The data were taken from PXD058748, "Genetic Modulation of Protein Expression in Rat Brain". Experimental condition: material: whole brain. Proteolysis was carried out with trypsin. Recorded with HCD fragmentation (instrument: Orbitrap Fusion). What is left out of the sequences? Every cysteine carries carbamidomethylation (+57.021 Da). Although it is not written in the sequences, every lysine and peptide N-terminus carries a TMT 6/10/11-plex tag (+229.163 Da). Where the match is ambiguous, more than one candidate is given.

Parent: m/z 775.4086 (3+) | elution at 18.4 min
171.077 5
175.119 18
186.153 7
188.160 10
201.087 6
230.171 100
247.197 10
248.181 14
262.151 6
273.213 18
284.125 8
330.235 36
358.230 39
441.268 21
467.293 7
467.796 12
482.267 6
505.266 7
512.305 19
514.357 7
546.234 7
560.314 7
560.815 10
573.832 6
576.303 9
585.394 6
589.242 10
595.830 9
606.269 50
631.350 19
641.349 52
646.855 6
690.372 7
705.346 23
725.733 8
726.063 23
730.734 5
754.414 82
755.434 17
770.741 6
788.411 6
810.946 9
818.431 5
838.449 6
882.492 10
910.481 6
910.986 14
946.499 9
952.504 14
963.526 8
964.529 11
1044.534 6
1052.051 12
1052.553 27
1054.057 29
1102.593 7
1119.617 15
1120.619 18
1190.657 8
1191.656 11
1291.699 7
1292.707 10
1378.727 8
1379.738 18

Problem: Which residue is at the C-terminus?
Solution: R = arginine.

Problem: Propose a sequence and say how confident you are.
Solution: QM(ox)AEIQSTAGVKPSCSR
Probability: 99%

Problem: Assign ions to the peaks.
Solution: 175.119 [y1]; 262.151 [y2]; 606.269 [y5]; 963.526 [y6]; 482.267 [y6++]; 1119.617 [y8]; 560.314 [y8++]; 1190.657 [y9]; 595.830 [y9++]; 1291.699 [y10]; 1378.727 [y11]; 910.481 [y15++]; 358.230 [b1]; 505.266 [b2]; 576.303 [b3]; 705.346 [b4]; 818.431 [b5]; 946.499 [b6]; 589.242 [y5-NH3]; 1102.593 [y8-NH3]; 441.268 [b2-CH4SO]; 512.305 [b3-CH4SO]; 641.349 [b4-CH4SO]; 882.492 [b6-CH4SO]; 330.235 [a1]; 514.357 [internal GVK]; 585.394 [internal AGVK]; 230.171 [cleaved tag]; 560.815 [y8++ 13C]; 1120.619 [y8 13C]; 1191.656 [y9 13C]; 1292.707 [y10 13C]